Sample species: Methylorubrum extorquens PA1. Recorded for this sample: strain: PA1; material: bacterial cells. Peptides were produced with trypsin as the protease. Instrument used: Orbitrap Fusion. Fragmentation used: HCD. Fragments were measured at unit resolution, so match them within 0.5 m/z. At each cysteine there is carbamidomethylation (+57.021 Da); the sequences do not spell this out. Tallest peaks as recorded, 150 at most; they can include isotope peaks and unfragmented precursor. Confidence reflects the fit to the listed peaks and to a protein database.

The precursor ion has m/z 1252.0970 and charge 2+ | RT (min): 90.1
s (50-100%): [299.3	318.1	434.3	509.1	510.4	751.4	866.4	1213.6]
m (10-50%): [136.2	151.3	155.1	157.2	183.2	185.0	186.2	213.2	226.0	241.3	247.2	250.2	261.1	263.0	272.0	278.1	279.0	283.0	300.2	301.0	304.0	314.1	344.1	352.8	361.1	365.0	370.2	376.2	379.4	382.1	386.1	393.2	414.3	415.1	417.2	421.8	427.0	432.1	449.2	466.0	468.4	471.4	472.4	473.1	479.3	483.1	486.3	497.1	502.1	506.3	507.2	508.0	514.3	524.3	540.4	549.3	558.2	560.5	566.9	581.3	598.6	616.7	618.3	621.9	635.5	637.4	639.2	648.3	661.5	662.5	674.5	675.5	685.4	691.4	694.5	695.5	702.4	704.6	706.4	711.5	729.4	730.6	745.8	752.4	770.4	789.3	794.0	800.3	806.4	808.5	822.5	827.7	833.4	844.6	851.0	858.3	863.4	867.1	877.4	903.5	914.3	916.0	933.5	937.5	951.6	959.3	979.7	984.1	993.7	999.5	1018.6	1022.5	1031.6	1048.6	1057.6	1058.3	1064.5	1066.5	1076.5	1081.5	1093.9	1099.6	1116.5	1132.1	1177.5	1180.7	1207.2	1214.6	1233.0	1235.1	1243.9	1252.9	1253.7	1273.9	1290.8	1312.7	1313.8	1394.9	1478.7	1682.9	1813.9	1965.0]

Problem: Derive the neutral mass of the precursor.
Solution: The calculation (m/z − 1.00728) × 2 returns 2502.179 Da.

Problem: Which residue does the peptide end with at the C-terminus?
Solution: D (aspartate).

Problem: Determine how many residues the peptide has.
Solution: The peptide has 24 residues.

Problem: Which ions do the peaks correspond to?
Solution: 509.1 y4; 694.5 y6 +KG; 751.4 y7 +G; 866.4 y8 +D; 1066.5 y10 +SL; 1213.6 y11 +F; 1312.7 y12 +V; 706.4 y13++ +V; 299.3 b3 +LAN; 691.4 b6 +YTQ; 822.5 b7 +M; 993.7 b10 +GGG; 1290.8 b13 +VVV; 157.2 a2; 1064.5 a11; 136.2 imm Y; 752.4 y7 isotope; 1214.6 y11 isotope; 1313.8 y12 isotope

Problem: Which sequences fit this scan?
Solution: LANYTQMGGGVVVFSLDGKGPYDD [high, 99%]

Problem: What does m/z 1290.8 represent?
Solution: The signal at m/z 1290.8 corresponds to b13, namely the first 13 residues (LANYTQMGGGVVV), charge 1+.

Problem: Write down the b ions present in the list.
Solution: b3, b6, b7, b10 and b13.

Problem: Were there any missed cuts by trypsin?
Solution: 1 altogether: after K19.